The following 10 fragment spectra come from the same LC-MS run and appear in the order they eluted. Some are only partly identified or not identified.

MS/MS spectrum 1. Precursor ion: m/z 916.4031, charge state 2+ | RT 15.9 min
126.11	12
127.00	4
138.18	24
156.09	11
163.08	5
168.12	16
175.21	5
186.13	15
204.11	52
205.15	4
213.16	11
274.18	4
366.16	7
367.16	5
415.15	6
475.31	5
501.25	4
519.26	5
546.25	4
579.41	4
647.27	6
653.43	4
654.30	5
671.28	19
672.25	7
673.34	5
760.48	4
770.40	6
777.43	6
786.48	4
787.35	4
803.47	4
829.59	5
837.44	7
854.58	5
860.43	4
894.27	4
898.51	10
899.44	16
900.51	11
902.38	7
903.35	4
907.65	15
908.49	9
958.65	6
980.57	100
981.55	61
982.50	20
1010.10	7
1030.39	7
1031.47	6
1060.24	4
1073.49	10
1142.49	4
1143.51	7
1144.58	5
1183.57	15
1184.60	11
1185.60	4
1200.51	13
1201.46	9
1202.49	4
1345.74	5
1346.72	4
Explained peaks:
156.09: y1
213.16: y2
415.15: y4
787.35: y7
902.38: y8
1030.39: y9
1143.51: y10
1200.51: y11
175.21: b2
519.26: b5
138.18: y1-H2O
1183.57: y11-NH3
501.25: b5-H2O
671.28: b7-H2O
907.65: parent-H2O²⁺
903.35: y8 isotope
1144.58: y10 isotope
1184.60: y11-NH3 isotope
1201.46: y11 isotope
Sequence: SSSQELGLKDQEDSDGH [almost certain, 99%]

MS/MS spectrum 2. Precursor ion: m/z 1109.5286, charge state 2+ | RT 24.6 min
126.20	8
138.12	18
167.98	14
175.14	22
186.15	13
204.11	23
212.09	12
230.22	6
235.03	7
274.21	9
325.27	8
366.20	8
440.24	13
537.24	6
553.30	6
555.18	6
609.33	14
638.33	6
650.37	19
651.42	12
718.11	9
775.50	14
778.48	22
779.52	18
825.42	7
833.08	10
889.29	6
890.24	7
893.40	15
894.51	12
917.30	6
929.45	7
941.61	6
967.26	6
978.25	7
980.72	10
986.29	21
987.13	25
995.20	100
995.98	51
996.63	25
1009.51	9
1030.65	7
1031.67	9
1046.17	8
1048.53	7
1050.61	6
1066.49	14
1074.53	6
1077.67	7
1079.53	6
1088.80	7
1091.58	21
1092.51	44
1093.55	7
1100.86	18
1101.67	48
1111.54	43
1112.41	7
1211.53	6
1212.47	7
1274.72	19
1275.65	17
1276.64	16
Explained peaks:
175.14: y1
553.30: y4
650.37: y5
1031.67: y8
638.33: y10²⁺
775.50: y12²⁺
833.08: y13²⁺
995.20: y16²⁺
230.22: b2
212.09: b2-H2O
537.24: b5-NH3
1100.86: parent-H2O²⁺
Sequence: TQPNLDNC(cam)PFHDQ(deam)PHLKR [more likely than not, 75%] or TQPNLDN(deam)C(cam)PFHDQPHLKR [less likely, 15%]

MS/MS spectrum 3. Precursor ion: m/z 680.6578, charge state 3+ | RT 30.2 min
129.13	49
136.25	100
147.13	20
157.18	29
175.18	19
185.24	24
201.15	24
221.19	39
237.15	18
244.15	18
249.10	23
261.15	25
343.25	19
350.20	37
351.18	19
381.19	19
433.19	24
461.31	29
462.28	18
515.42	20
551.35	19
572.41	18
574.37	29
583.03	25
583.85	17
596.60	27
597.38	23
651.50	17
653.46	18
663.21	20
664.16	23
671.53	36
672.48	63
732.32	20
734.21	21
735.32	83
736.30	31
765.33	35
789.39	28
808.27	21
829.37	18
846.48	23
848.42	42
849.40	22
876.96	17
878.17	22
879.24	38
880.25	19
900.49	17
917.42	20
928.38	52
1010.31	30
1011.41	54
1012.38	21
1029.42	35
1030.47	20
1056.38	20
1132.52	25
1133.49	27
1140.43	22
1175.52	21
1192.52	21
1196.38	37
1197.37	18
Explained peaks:
147.13: y1
735.32: y6
848.42: y7
1011.41: y8
1140.43: y9
343.25: b3
829.37: b7
900.49: b8
1029.42: b9
515.42: b9²⁺
1192.52: b10
596.60: b10²⁺
653.46: b11²⁺
129.13: y1-H2O
244.15: y2-H2O
136.25: imm(Y)
736.30: y6 isotope
1012.38: y8 isotope
1030.47: b9 isotope
Sequence: KVDKNDEAEYIC(cam)IAEN(deam)K [about even, 50%]

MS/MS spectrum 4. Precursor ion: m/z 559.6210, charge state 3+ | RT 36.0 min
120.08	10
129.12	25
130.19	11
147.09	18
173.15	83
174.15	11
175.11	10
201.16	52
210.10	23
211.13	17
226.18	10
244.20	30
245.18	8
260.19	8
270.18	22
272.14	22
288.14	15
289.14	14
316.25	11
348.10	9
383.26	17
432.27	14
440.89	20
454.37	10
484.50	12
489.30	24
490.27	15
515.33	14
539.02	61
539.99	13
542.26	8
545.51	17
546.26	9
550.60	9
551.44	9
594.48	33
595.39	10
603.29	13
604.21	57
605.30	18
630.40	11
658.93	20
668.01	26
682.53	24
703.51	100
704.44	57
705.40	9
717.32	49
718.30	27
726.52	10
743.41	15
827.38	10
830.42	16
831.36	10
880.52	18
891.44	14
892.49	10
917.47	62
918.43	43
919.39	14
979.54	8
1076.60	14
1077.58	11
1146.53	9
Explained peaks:
147.09: y1
260.19: y2
515.33: y5
630.40: y6
743.41: y7
880.52: y8
440.89: y8²⁺
979.54: y9
1076.60: y10
539.02: y10²⁺
603.29: y11²⁺
668.01: y12²⁺
703.51: y13²⁺
173.15: b2
272.14: b3
129.12: y1-H2O
594.48: y11-H2O²⁺
244.20: a3
1077.58: y10 isotope
Sequence: N(deam)GVAQ(deam)EPVHLDSPAIK [almost certain, 98%]

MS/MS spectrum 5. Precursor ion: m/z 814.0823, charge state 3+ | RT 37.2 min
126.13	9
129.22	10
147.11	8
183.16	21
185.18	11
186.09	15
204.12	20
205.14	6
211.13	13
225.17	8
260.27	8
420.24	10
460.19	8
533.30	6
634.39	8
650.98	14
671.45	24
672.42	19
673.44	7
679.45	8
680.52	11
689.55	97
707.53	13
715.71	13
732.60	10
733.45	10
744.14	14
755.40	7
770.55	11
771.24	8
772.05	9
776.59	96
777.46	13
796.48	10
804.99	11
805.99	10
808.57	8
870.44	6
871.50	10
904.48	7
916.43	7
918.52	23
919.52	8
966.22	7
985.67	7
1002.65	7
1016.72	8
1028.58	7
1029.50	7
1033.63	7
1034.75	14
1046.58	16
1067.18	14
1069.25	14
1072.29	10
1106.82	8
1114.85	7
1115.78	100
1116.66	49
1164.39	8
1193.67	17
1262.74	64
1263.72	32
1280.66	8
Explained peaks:
147.11: y1
260.27: y2
966.22: y16²⁺
1016.72: y17²⁺
1067.18: y18²⁺
1115.78: y19²⁺
744.14: y19³⁺
1164.39: y20²⁺
776.59: y20³⁺
211.13: b2
1033.63: b18²⁺
183.16: a2
871.50: a8
707.53: y12²⁺ or b12²⁺
Sequence: LPPTTTC(cam)QQQ(deam)KEELLPAQ(deam)DIK [less likely, 20%] or LPPTTTC(cam)QQ(deam)QKEELLPAQ(deam)DIK [less likely, 20%] or LPPTTTC(cam)Q(deam)QQKEELLPAQ(deam)DIK [less likely, 20%] or LPPTTTC(cam)Q(deam)Q(deam)QKEELLPAQDIK [less likely, 15%]

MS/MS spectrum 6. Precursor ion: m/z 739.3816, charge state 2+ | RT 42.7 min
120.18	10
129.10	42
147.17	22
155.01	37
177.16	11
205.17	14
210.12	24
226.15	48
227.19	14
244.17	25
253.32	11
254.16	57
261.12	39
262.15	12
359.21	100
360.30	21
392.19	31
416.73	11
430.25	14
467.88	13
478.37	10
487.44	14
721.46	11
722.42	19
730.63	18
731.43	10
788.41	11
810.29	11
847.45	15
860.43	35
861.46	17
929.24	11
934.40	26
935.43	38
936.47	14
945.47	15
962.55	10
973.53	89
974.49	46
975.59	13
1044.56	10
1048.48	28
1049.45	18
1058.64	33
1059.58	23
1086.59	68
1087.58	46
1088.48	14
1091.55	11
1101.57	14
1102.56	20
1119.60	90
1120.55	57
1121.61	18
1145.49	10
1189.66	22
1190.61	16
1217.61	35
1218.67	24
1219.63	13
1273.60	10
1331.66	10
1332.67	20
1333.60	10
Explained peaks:
147.17: y1
359.21: y3
973.53: y8
1217.61: y10
261.12: b2
1119.60: b9
1331.66: b11
129.10: y1-H2O
1101.57: b9-H2O
487.44: y8²⁺ or b4-H2O
1102.56: b9-NH3 or y9-H2O
730.63: parent-H2O²⁺
120.18: imm(F)
360.30: y3 isotope
974.49: y8 isotope
Sequence: MEPFHFKN(deam)SVIK [more likely than not, 65%]

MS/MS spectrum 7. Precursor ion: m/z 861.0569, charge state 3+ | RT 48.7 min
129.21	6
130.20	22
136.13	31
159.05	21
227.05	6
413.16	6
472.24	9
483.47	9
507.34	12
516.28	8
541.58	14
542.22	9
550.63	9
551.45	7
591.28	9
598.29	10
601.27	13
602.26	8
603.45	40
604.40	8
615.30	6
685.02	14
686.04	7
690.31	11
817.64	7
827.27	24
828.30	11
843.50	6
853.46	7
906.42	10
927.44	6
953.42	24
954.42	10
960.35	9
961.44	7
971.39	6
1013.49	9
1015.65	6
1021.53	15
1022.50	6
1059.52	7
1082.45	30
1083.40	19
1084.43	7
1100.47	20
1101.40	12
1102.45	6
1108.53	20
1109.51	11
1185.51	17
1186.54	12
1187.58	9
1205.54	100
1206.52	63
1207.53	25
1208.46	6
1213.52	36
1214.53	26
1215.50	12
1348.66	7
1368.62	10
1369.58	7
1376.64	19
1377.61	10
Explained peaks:
591.28: y5
690.31: y6
906.42: y8
1021.53: y9
1108.53: y10
1205.54: y11
603.45: y11²⁺
1368.62: y12
685.02: y12²⁺
472.24: b4
601.27: b5
827.27: b7
1013.49: b8
507.34: b8²⁺
1100.47: b9
550.63: b9²⁺
1213.52: b10
1376.64: b11
129.21: y1-H2O
1082.45: b9-H2O
1185.51: a10
136.13: imm(Y)
159.05: imm(W)
828.30: b7 isotope
1022.50: y9 isotope
1101.40: b9 isotope
1109.51: y10 isotope
1206.52: y11 isotope
1214.53: b10 isotope
1369.58: y12 isotope
1377.61: b11 isotope
Sequence: ERADEPQ(deam)WSLYPSDSQ(deam)VSEEVK [highly likely, 95%]

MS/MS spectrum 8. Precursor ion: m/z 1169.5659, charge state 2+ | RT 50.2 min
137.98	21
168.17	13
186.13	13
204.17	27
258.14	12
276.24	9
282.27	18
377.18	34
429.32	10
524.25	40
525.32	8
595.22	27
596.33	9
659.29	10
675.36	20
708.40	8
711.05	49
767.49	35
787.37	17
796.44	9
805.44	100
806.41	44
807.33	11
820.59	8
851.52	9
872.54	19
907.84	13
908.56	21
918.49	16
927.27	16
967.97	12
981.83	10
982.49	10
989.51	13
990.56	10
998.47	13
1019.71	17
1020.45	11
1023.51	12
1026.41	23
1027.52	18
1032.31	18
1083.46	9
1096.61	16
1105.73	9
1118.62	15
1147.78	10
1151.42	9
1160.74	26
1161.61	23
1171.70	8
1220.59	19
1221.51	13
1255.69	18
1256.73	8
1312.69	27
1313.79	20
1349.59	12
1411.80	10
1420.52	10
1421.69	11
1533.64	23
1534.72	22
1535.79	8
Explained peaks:
276.24: y2
377.18: y3
524.25: y4
595.22: y5
708.40: y6
805.44: y7
918.49: y8
989.51: y9
1118.62: y10
1255.69: y11
1312.69: y12
1411.80: y13
1019.71: y18²⁺
1105.73: y20²⁺
186.13: b2
796.44: b7
927.27: b8
1026.41: b9
1083.46: b10
1220.59: b11
1349.59: b12
675.36: b12²⁺
1420.52: b13
711.05: b13²⁺
1533.64: b14
767.49: b14²⁺
872.54: b16²⁺
258.14: y2-H2O
787.37: y7-H2O
168.17: b2-H2O
998.47: a9
1096.61: b20²⁺ or y20-H2O²⁺
1160.74: parent-H2O²⁺
525.32: y4 isotope
596.33: y5 isotope
806.41: y7 isotope
990.56: y9 isotope
1027.52: b9 isotope
1221.51: b11 isotope
1256.73: y11 isotope
1313.79: y12 isotope
1421.69: b13 isotope
1534.72: b14 isotope
Sequence: KGDTFSC(cam)MVGHEALPLAFTQ(deam)K [almost certain, 99%]

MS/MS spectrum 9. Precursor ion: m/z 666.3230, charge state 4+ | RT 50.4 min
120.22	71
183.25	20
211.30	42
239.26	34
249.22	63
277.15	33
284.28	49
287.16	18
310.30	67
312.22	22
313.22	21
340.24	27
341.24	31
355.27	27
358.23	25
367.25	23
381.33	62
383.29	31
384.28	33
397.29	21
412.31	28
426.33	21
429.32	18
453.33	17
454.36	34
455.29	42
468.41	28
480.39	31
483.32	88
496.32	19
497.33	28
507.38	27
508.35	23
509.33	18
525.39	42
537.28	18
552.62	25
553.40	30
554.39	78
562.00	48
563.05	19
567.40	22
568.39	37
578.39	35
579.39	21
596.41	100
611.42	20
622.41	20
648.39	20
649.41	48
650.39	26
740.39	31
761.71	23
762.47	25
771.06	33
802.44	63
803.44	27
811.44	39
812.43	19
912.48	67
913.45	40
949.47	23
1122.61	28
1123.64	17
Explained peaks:
284.28: y2
383.29: y3
496.32: y4
611.42: y5
740.39: y6
811.44: y7
912.48: y8
1122.61: y10
562.00: y10²⁺
277.15: b2
507.38: b4
771.06: b14²⁺
249.22: a2
120.22: imm(F)
812.43: y7 isotope
913.45: y8 isotope
1123.64: y10 isotope
Sequence: FQ(deam)DDPDGLHQLDGTPLTAEDIVHK [highly likely, 85%]

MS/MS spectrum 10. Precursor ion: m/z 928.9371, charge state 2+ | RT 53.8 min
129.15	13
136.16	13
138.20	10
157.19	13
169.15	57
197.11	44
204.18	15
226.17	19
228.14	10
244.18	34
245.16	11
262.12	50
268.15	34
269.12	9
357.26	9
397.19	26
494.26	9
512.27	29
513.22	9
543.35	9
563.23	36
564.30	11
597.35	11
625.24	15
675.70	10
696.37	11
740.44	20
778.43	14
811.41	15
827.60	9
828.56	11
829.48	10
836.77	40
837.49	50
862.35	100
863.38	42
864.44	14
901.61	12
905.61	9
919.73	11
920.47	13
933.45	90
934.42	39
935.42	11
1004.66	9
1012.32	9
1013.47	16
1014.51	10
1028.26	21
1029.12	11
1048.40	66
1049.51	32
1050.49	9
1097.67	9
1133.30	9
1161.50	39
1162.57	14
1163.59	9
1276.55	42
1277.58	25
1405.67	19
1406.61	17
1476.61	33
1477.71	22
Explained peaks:
262.12: y2
563.23: y4
862.35: y7
933.45: y8
1048.40: y9
1161.50: y10
1276.55: y11
1405.67: y12
1476.61: y13
836.77: y15²⁺
696.37: b7
157.19: a2
919.73: parent-H2O²⁺
863.38: y7 isotope
934.42: y8 isotope
1049.51: y9 isotope
1406.61: y12 isotope
1477.71: y13 isotope
Sequence: AIPVAQ(deam)DLN(deam)APSDWDSR [almost certain, 98%]

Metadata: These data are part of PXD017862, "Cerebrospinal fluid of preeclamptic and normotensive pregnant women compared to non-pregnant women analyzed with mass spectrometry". The biological source of the sample is Homo sapiens. Conditions of this sample: material: cerebrospinal fluid. The protease used was trypsin. Spectra from Orbitrap Fusion Lumos, fragmentation method HCD. Expect fragment mass errors of up to 0.5 m/z.